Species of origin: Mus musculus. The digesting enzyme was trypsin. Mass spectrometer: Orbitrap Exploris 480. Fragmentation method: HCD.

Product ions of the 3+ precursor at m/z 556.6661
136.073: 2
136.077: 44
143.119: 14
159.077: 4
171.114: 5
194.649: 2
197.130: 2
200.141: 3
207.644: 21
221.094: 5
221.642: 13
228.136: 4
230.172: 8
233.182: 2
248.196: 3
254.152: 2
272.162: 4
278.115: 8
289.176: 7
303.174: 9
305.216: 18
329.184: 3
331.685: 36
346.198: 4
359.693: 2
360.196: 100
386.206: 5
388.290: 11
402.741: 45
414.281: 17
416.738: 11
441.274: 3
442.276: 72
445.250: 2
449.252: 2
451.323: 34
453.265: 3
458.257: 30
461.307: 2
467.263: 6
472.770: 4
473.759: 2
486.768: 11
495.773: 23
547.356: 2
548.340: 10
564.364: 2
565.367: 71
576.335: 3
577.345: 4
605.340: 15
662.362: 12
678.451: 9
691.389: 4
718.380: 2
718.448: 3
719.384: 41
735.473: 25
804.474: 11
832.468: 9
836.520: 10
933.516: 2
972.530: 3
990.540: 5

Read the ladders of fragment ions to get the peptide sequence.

Precursor neutral mass is 1666.976 Da (m/z 556.6661, charge state 3+).

The y series goes from the C-terminus, and its starting value is water plus a proton (19.018):
y1 451.323: +432.305 = K(+304.21)
y2 565.367: +114.044 = N
y3 678.451: +113.084 = L/I
y4 735.473: +57.022 = G
y5 836.520: +101.047 = T
Remainder from the last y ion to MH+: 831.46 = a gap of unknown composition

b ions in order from the N-terminus, measured from a proton (1.007):
b1 442.276: +441.269 = H with the terminal +304.21
b2 605.340: +163.064 = Y
b3 662.362: +57.022 = G
b4 719.384: +57.022 = G
b5 832.468: +113.084 = L/I
b6 933.516: +101.048 = T
b7 990.540: +57.024 = G
Whole peptide (MH+, less water) minus the last b ion: 659.43 = a gap of unknown composition

The peptide matched here is (tmtpro)-HYGGLTGLNK(tmtpro); its mass is calculated as 1666.965 Da. The masses do not tell L from I, so that choice is not read from the ladders.

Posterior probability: 0.99
Interpreted peaks: y1 at 451.323, y2 at 565.367, y3 at 678.451, y4 at 735.473, y5 at 836.520, b1 at 442.276, b1++ at 221.642, b2 at 605.340, b2++ at 303.174, b3 at 662.362, b3++ at 331.685, b4 at 719.384, b4++ at 360.196, b5 at 832.468, b5++ at 416.738, b6 at 933.516, b6++ at 467.263, b7 at 990.540, b7++ at 495.773, y2-H2O at 547.356, y2-NH3 at 548.340, y4-NH3 at 718.448, b6-H2O++ at 458.257, b7-H2O at 972.530, b7-H2O++ at 486.768, a1 at 414.281, a2 at 577.345, a4 at 691.389, a5 at 804.474, int(GL-CO) at 143.119, int(TG) at 159.077, int(GL) at 171.114, int(LN-CO) at 200.141, int(YG) at 221.094, int(LN) at 228.136, int(GLT-H2O) at 254.152, int(GLT) at 272.162, int(YGG) at 278.115, int(GGLT) at 329.184, int(TGLN) at 386.206, immonium Y at 136.077, whole tag at 305.216